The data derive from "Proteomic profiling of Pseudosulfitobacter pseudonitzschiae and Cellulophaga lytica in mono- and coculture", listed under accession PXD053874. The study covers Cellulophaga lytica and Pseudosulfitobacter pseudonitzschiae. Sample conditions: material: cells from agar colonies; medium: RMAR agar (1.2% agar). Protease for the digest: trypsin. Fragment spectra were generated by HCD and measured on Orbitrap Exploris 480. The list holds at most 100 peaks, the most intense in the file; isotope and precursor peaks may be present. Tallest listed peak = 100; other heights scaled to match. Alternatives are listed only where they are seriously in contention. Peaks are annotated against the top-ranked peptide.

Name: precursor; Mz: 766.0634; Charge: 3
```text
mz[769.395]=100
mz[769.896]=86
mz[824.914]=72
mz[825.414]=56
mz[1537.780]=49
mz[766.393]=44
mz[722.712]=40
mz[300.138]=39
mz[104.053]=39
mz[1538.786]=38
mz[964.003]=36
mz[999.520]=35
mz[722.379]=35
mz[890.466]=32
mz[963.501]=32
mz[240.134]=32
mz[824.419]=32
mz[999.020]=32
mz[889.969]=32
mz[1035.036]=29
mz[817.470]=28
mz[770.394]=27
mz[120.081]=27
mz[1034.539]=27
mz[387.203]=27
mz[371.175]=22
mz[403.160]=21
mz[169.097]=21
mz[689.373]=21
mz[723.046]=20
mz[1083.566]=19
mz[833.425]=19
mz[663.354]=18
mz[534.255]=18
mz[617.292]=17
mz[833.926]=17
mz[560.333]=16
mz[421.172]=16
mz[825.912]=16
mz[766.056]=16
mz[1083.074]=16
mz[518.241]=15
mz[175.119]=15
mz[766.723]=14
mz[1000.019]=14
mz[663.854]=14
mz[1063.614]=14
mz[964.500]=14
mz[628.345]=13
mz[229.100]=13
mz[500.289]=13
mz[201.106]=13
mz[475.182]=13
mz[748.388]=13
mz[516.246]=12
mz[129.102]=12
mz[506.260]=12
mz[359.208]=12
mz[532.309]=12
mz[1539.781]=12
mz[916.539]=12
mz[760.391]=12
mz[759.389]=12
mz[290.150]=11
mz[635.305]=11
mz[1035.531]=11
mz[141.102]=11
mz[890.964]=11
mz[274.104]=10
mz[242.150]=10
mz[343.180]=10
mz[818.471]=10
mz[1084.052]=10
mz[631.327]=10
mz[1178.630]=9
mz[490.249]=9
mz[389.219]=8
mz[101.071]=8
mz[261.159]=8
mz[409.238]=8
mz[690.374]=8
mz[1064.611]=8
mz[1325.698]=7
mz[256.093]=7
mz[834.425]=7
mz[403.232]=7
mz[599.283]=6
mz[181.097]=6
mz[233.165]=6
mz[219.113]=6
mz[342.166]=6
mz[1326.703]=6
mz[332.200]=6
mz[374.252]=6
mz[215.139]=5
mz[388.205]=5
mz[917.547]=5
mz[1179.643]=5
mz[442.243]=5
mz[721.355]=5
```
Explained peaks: 101.07 [imm(Q)], 104.05 [imm(M)], 120.08 [imm(F)], 141.10 [internal PA-CO], 169.10 [internal PA], 175.12 [y1], 201.11 [a2], 219.11 [internal AF], 229.10 [b2], 233.17 [internal FI-CO], 240.13 [internal PAA], 242.15 [internal IQ], 261.16 [internal FI], 290.15 [internal AAF], 300.14 [b3], 332.20 [internal AFI], 343.18 [a4], 371.18 [b4], 374.25 [y3], 387.20 [internal PAAF], 388.21 [internal PAAF M+1], 389.22 [internal FIQ], 403.23 [internal AAFI], 409.24 [y6 2+], 475.18 [internal PDFD], 490.25 [a5], 500.29 [internal PAAFI], 518.24 [b5], 532.31 [y8 2+], 560.33 [y4], 628.35 [internal PAAFIQ], 631.33 [b6], 663.35 [y10 2+], 663.85 [y10 2+ M+1], 689.37 [y5], 690.37 [y5 M+1], 722.38 [y18 3+], 722.71 [y18 3+ M+1], 723.05 [y18 3+ M+2], 759.39 [b7], 766.06 [precursor 3+], 769.40 [y12 2+], 769.90 [y12 2+ M+1], 770.39 [y12 2+ M+2], 817.47 [y6], 818.47 [y6 M+1], 824.42 [y13-H2O 2+], 824.91 [y13-NH3 2+], 825.41 [y13-NH3 2+ M+1], 825.91 [y13-NH3 2+ M+2], 833.43 [y13 2+], 833.93 [y13 2+ M+1], 834.43 [y13 2+ M+2], 889.97 [y14 2+], 890.47 [y14 2+ M+1], 890.96 [y14 2+ M+2], 916.54 [y7], 917.55 [y7 M+1], 963.50 [y15 2+], 964.00 [y15 2+ M+1], 964.50 [y15 2+ M+2], 999.02 [y16 2+], 999.52 [y16 2+ M+1], 1000.02 [y16 2+ M+2], 1034.54 [y17 2+], 1035.04 [y17 2+ M+1], 1035.53 [y17 2+ M+2], 1063.61 [y8], 1064.61 [y8 M+1], 1083.07 [y18 2+], 1178.63 [y9], 1179.64 [y9 M+1], 1325.70 [y10], 1326.70 [y10 M+1], 1537.78 [y12], 1538.79 [y12 M+1], 1539.78 [y12 M+2]
Peptide call: MPAAFIQPDFDFVKEWAKR
Conf.: secure, 99%
PTMs: none
Formula: C109H158N26O27S
Theoretical neutral mass: 2295.1510 Da
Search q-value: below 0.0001
Protein: Long-chain-fatty-acid--CoA ligase (Celly_2547, F0RIM0)
Protein positions: 491-509
Organism: Cellulophaga lytica
Observed mass: 2295.168 Da
Order taken from the database: P8-D9, A17-K18